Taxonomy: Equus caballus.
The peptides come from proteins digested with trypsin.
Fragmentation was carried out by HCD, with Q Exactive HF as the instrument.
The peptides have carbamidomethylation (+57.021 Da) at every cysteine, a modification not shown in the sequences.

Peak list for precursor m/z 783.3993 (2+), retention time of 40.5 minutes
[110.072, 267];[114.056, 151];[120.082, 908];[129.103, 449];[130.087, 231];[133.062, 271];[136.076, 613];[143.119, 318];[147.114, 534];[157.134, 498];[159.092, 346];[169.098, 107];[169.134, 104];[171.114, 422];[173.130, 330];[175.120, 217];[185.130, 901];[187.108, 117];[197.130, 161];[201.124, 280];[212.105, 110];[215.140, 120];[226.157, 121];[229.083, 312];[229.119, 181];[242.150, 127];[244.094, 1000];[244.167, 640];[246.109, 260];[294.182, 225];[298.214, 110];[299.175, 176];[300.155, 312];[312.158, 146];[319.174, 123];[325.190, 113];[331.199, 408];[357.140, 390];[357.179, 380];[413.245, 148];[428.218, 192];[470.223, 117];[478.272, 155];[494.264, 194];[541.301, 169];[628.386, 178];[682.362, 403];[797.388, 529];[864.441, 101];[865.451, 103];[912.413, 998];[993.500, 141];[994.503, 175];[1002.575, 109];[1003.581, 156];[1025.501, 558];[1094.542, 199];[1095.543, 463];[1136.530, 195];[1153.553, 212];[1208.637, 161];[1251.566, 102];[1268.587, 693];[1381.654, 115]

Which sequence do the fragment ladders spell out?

Charge 2+ and m/z 783.3993 put the neutral mass of the precursor at 1564.784 Da.

y ions: C-terminus first, starting mass water plus a proton (19.018):
y1 147.114: +128.096 = K
y2 244.167: +97.053 = P
y3 331.199: +87.032 = S
y4 478.272: +147.073 = F
y6 682.362: +204.090 = a gap that may be F + G (this step gives no order)
y7 797.388: +115.026 = perhaps D
y8 912.413: +115.025 = D
y9 1025.501: +113.088 = L/I
y10 1153.553: +128.052 = Q
y11 1268.587: +115.034 = D
Gap between the last y ion and the whole peptide (MH+): 297.20 = an unassigned stretch

Stepping through the b ions from the N-terminus, beginning from a proton (1.007):
b2 185.130: +184.123 = a gap that may be A + L/I (this step gives no order)
b3 298.214: +113.084 = L/I
b4 413.245: +115.031 = D
b5 541.301: +128.056 = Q

Sequence with mass gaps: <184.123>LDQLD<115.026><204.090>FSPK. Each L may be isoleucine.

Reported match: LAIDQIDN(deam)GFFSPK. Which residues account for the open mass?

- LA: calculated 184.121, observed 184.123
- N(deam): calculated 115.027, observed 115.026
- GF: calculated 204.090, observed 204.090
Whole peptide: calculated 1564.777 Da, measured 1564.784.

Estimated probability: 0.99
Ions assigned:
  147.11 y1
  244.17 y2
  331.20 y3
  478.27 y4
  682.36 y6
  797.39 y7
  912.41 y8
  1025.50 y9
  1153.55 y10
  1268.59 y11
  185.13 b2
  298.21 b3
  413.25 b4
  541.30 b5
  129.10 y1-H2O
  130.09 y1-NH3
  226.16 y2-H2O
  1136.53 y10-NH3
  1251.57 y11-NH3
  157.13 a2
  201.12 int(ID-CO)
  229.12 int(ID)
  242.15 int(QI)
  244.09 int(DQ)
  300.16 int(AID)
  357.18 int(IDQ)
  428.22 int(AIDQ)
  120.08 imm. F